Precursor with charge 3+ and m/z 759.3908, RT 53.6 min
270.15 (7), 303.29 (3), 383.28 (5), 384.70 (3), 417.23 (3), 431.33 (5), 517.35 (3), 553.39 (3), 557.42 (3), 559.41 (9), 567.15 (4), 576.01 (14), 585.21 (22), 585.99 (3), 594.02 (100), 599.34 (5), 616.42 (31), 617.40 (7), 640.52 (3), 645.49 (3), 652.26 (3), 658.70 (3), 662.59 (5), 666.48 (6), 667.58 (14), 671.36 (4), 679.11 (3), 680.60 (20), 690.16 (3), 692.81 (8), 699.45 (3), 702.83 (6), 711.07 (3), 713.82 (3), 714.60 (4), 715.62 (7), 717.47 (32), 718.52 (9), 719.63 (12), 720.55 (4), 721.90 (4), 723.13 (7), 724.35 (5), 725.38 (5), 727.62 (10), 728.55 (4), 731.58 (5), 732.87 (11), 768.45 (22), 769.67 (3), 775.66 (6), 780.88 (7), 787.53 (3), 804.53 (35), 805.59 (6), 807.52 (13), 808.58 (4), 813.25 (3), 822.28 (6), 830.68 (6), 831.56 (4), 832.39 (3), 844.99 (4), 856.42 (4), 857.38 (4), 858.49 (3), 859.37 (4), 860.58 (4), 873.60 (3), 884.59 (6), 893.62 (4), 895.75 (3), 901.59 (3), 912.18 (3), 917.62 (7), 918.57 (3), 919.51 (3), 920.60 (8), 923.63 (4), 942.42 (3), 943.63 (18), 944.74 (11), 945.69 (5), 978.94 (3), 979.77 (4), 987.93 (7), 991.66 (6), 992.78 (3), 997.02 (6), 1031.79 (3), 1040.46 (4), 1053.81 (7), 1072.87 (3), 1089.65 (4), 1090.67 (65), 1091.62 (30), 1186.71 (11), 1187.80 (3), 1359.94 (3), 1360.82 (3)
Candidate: VALSDKAELYPGDLSTGQQQR
Match confidence: very high
Could also be: none close
Modifications: none; Monoisotopic mass: 2275.1444 Da; Precursor error: +2.7 ppm; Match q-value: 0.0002; Neutral mass: 2275.151 Da; Residues the ladder does not order: V1-Y10, G12-D13, Q20-R21
Assigned peaks: 303.29 = y_2; 431.33 = y_3; 559.41 = y_4; 594.02 = y_11++; 599.34 = y_5-NH3; 616.42 = y_5; 617.40 = y_5 isotope; 680.60 = b_13++; 699.45 = y_6-H2O; 717.47 = y_6; 718.52 = y_6 isotope; 804.53 = y_7; 805.59 = y_7 isotope; 917.62 = y_8; 918.57 = y_8 isotope; 923.63 = b_18++; 1089.65 = y_10; 1090.67 = b_10; 1091.62 = b_10 isotope; 1186.71 = y_11

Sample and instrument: enzyme=trypsin. The fragment scans are low resolution (about ±0.5 m/z).